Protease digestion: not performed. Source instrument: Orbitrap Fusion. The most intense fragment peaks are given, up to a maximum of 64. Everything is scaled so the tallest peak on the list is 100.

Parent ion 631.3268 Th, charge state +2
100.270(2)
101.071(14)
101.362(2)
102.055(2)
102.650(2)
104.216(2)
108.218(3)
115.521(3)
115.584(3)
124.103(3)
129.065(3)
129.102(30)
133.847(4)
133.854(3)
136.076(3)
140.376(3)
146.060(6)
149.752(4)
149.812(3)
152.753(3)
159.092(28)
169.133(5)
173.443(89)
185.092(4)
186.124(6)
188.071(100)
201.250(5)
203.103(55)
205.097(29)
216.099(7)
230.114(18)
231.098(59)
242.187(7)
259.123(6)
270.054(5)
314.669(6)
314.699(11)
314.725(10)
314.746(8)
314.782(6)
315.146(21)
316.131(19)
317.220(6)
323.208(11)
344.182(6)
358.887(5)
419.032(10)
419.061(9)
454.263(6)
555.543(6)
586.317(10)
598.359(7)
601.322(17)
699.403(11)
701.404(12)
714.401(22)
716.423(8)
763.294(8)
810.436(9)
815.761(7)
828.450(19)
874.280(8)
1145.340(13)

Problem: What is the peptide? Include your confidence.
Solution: TELKELNTQW
Match probability: 0.99
Competing matches: -

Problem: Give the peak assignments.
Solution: 205.097 (y1); 231.098 (b2); 344.182 (b3); 601.322 (b5); 714.401 (b6); 828.450 (b7); 315.146 (y2-H2O); 316.131 (y2-NH3); 454.263 (b4-H2O); 810.436 (b7-H2O); 203.103 (a2); 101.071 (imm Q); 102.055 (imm E); 159.092 (imm W)

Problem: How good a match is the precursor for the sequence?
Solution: The m/z should be 631.3248 in theory, so the error is +3.2 ppm.

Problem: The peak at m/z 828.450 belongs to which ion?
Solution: The peak at m/z 828.450 is assigned to b7, which represents the first 7 residues (TELKELN), charge 1+.